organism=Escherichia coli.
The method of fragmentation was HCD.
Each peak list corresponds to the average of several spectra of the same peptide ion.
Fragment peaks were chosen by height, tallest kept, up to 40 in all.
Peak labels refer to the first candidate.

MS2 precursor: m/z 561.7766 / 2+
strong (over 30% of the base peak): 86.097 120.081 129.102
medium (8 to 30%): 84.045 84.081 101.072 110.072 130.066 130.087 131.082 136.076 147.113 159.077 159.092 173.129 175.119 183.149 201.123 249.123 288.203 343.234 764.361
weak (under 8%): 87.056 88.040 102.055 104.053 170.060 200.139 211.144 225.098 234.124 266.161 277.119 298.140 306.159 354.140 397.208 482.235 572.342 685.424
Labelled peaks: 175.119 = y(1); 306.159 = y(2); 764.361 = y(6); 159.077 = b(2); 131.082 = a(2); 84.045 = Imm-E-H2O; 86.097 = Imm-L/I; 88.040 = Imm-D; 102.055 = Imm-E; 104.053 = Imm-M
ID: SASLTDIEMR 0.90
Modifications: none | Formula: C45H79N13O18S | Monoisotopic mass: 1121.5387 Da | Residues whose order the peaks leave open: S1-A2, S3-L4, T5-E8